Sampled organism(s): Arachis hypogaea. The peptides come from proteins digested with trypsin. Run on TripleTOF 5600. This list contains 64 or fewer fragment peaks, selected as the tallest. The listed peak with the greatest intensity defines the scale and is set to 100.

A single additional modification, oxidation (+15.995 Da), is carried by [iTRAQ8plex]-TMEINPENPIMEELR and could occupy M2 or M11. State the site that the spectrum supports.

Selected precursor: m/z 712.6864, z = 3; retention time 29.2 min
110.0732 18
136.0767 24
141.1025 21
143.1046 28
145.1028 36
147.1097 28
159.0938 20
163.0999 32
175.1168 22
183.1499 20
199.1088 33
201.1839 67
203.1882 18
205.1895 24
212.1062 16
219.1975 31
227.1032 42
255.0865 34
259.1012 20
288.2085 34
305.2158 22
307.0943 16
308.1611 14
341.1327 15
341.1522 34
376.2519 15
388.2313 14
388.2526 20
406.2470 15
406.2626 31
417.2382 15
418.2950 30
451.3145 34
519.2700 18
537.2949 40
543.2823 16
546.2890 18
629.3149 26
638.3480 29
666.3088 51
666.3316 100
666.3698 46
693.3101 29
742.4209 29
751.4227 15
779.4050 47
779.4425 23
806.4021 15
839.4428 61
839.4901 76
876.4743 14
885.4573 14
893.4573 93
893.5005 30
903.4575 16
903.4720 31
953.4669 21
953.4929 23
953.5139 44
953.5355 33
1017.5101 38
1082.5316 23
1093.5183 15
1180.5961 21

b2 at 537.2949, b3 at 666.3316 and b5 at 893.4573 can be matched with the modification on M11, but not with it on M2. Result: site M11, [iTRAQ8plex]-TMEINPENPIM[Oxidation]EELR.

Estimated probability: 99%
Interpreted peaks:
175.1168 y1
288.2085 y2
406.2626 b1
417.2382 y3
537.2949 b2
546.2890 y4
638.3480 a3
666.3316 b3
693.3101 y5
751.4227 a4
779.4425 b4
806.4021 y6
885.4573 y7-H2O
893.4573 b5
903.4575 y7
953.4929 y8-CH4SO
1017.5101 y8